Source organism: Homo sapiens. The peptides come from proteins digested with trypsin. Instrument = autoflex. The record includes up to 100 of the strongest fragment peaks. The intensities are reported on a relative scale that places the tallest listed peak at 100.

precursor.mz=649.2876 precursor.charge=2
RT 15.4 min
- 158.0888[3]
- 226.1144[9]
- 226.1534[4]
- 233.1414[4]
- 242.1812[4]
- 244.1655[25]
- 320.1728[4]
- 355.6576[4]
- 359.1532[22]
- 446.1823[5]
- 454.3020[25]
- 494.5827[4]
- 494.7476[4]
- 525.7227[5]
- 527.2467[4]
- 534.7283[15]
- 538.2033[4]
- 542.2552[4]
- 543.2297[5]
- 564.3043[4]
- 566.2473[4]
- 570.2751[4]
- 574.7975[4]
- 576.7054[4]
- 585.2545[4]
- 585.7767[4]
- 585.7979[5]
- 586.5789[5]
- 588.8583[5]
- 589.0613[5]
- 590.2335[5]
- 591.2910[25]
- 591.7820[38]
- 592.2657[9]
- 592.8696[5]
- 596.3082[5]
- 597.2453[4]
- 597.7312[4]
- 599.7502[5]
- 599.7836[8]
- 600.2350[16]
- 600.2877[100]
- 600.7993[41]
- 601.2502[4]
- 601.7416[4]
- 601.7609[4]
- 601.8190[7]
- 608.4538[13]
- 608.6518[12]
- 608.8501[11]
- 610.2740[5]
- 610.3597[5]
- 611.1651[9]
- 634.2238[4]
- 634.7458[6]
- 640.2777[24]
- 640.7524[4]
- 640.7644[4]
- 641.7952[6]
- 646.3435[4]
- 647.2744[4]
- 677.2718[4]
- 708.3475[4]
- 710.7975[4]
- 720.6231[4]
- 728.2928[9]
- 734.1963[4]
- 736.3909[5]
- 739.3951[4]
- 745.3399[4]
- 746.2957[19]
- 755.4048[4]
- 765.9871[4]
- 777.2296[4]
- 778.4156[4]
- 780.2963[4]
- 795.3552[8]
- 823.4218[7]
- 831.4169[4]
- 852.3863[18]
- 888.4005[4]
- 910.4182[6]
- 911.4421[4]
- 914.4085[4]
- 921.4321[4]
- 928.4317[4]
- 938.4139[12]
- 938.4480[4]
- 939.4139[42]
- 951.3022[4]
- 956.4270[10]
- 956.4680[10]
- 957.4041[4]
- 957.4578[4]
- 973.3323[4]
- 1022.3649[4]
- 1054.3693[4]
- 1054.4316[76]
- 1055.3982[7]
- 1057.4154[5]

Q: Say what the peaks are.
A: [(244.1655, "y2"), (454.3020, "y4"), (795.3552, "y7"), (852.3863, "y8"), (939.4139, "y9"), (1054.4316, "y10"), (591.7820, "y11^2"), (359.1532, "b3"), (446.1823, "b4"), (590.2335, "b6"), (677.2718, "b7"), (226.1534, "y2-H2O"), (610.3597, "y6-H3PO4"), (956.4680, "y10-H3PO4"), (226.1144, "b2-H2O"), (746.2957, "b8-H3PO4"), (956.4270, "b10-H3PO4"), (527.2467, "b11-H3PO4^2"), (600.2877, "precursor-H3PO4^2"), (640.2777, "precursor-H2O^2"), (640.7644, "precursor-NH3^2")]

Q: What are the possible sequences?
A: {"DKDSGSSS(+79.97)PLPK": "high, 95%"}

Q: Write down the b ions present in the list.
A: b3, b4, b6 and b7.

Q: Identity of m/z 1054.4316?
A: The signal at m/z 1054.4316 corresponds to y10, namely the last 10 residues (DSGSSSPLPK), charge 1+.

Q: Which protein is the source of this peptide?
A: Glucocorticoid-induced transcript 1 protein (GLCCI1, Q86VQ1), residues 391 to 402.

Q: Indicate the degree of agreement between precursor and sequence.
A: Taking 649.2872 as the calculated m/z, the error equals +0.6 ppm.